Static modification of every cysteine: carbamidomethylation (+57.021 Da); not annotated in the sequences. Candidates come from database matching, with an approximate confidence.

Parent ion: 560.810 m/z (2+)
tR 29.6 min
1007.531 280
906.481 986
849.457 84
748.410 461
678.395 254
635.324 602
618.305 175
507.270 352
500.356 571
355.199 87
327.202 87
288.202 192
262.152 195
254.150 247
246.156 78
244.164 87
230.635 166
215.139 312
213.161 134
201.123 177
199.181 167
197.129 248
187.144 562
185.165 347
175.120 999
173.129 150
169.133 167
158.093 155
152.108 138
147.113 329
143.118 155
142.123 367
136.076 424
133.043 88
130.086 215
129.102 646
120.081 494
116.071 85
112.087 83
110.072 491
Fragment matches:
175.120 y1 +R
246.156 y2 +A
507.270 y4 +NF
635.324 y5 +Q
748.410 y6 +L
849.457 y7 +T
906.481 y8 +G
1007.531 y9 +T
215.139 b2 +LT
158.093 y1-NH3
618.305 y5-NH3
197.129 b2-H2O
254.150 b3-H2O
355.199 b4-H2O
187.144 a2
244.164 a3
112.087 imm. R-NH3
120.081 imm. F
First choice: LTGTLQNFAR, 0.99
Modified residues: none; Formula: C49H81N15O15; Species: Homo sapiens; Observed mass: 1119.605 Da; Order not fixed by the main ion series: N7-F8

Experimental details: Biological source: Homo sapiens. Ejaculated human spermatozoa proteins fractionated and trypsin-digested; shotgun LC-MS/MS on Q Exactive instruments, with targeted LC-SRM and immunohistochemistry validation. Sample details: material: ejaculated spermatozoa. The fragmentation method was HCD.